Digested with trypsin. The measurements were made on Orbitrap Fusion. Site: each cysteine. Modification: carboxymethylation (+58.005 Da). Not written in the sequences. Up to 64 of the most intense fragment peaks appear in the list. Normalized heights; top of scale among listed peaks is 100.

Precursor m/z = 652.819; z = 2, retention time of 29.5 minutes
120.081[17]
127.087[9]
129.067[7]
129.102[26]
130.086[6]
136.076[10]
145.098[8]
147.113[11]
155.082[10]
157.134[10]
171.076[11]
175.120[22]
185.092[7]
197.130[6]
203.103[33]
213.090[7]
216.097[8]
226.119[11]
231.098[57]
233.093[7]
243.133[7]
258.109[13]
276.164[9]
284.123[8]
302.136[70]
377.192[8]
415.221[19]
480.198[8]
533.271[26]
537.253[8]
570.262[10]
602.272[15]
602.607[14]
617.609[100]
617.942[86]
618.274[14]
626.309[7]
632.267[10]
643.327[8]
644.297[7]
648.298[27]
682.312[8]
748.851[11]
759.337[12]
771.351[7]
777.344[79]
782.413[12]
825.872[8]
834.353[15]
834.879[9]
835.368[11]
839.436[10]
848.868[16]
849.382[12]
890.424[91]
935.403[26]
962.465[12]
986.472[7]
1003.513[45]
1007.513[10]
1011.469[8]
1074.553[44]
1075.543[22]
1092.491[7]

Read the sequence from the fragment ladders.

The precursor appears at m/z 652.819 with charge 2+; its neutral mass is 1303.623 Da.

y series | from C-terminus | start H2O + H+ (19.018):
y1 175.120: +156.102 = R
y2 276.164: +101.044 = T
y4 533.271: +257.107 = a gap that fits A + W, or E + Q (order open)
y5 648.298: +115.027 = D
y6 777.344: +129.046 = E
y7 890.424: +113.080 = L/I
y8 1003.513: +113.089 = L/I
y9 1074.553: +71.040 = A
Remainder from the last y ion to MH+: 230.08 = a gap that fits E + T (order open)

b series, N-terminal end first, starting from the mass of a proton (1.007):
b2 231.098: +230.091 = a gap that fits E + T, or M + V (order open)
b3 302.136: +71.038 = A
b4 415.221: +113.085 = L/I

Combined: {230.091}ALLED{257.107}TR. These steps give only the mass of each gap. L stands for leucine or isoleucine, which have the same mass.

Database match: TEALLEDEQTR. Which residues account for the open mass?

The gap of 230.091 is TE, calculated 230.090.
The gap of 257.107 is EQ, calculated 257.101.
Peptide mass: 1303.626 Da (calculated).

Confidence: secure, 99%
Peaks accounted for:
* 175.120 = y1
* 203.103 = a2
* 213.090 = b2-H2O
* 231.098 = b2
* 243.133 = LE internal
* 258.109 = EQ internal
* 276.164 = y2
* 284.123 = b3-H2O
* 302.136 = b3
* 415.221 = b4
* 533.271 = y4
* 648.298 = y5
* 759.337 = y6-H2O
* 777.344 = y6
* 890.424 = y7
* 986.472 = y8-NH3
* 1003.513 = y8
* 1011.469 = b9-H2O
* 1074.553 = y9